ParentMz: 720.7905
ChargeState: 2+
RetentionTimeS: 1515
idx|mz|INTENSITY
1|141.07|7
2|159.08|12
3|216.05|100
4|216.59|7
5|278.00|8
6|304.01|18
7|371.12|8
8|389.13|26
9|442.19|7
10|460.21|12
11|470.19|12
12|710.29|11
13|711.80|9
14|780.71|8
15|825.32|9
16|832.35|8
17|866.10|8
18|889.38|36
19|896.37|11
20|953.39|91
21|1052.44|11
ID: GTDDVGADMQEM[Oxidation]R
How sure: tentative, 55%
Could also be: GTDDVGADM[Oxidation]QEMR - tentative, 45%
The peaks do not settle the modification site.
Protein: Facilitated glucose transporter 1 (slc2a1a, Q285P3)
Position in protein: 233-245
Observed mass: 1439.566 Da
Fragment annotation under the best match:
* 141.07 = b2-H2O
* 159.08 = b2
* 371.12 = b4-H2O
* 389.13 = b4
* 470.19 = b5-H2O
* 710.29 = y5
* 711.80 = prec-H2O^2
* 825.32 = y6
* 889.38 = y8-CH4SO
* 896.37 = y7
* 953.39 = y8
* 1052.44 = y9

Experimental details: Origin (species): Danio rerio. Study of the role of Bbs1/BBSome in zebrafish photoreceptor outer segment protein composition. Outer segments were mechanically isolated and sucrose-gradient enriched from adult (5 month) zygotic bbs1 mutants and wild-type sibling controls (4 pooled samples each) and analysed by label-free quantitative proteomics. Recorded for this sample: material: photoreceptor outer segments (retina); genotype: bbs1 knockout; time: adult, 5 months; extract: sucrose gradient enriched outer segments. The protein sample was treated with trypsin for digestion. Which instrument and fragmentation? Q Exactive HF and HCD.